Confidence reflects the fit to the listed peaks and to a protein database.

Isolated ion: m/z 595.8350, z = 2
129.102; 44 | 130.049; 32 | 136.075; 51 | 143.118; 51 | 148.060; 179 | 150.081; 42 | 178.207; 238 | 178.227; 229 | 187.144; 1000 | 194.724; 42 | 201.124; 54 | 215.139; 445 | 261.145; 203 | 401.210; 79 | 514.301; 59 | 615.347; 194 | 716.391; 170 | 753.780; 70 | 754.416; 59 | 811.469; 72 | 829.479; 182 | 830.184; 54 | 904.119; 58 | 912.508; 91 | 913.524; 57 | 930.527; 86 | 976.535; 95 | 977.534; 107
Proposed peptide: TLTGK(gg)TITLE
Estimated probability: 0.99
Modifications: a diglycine remnant of ubiquitin on K5 | Chemical formula: C51H91N13O19 | Calculated mass: 1189.6554 Da | Mass error: +0.0 ppm | Explained intensity: 72% | Backbone bonds with an ion: 6 of 9 | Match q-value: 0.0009 | Measured neutral mass: 1189.655 Da | Specificity: one end was not made by the enzyme | Residues whose order the peaks leave open: T1-L2, T3-K5
What each peak is:
129.102; 44 unknown | 130.049; 32 y1-H2O | 136.075; 51 unknown | 143.118; 51 unknown | 148.060; 179 y1 | 150.081; 42 unknown | 178.207; 238 unknown | 178.227; 229 unknown | 187.144; 1000 a2 | 194.724; 42 unknown | 201.124; 54 unknown | 215.139; 445 b2 | 261.145; 203 y2 | 401.210; 79 unknown | 514.301; 59 int LTGK(gg) | 615.347; 194 b5 | 716.391; 170 b6 | 753.780; 70 unknown | 754.416; 59 unknown | 811.469; 72 b7-H2O | 829.479; 182 b7 | 830.184; 54 unknown | 904.119; 58 unknown | 912.508; 91 b8-H2O | 913.524; 57 unknown | 930.527; 86 b8 | 976.535; 95 y8 | 977.534; 107 y8 isotope

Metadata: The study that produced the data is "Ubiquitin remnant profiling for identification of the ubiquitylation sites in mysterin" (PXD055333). This sample is of Homo sapiens origin. Sample details: strain: HEK293T; material: cells; genotype: mysterin ATPase mutant (K2426A/K2775A) overexpression; extract: K-ε-GG ubiquitin remnant peptide enrichment. Protein cleavage by trypsin. Fragment spectra were generated by HCD and measured on Orbitrap Fusion Lumos.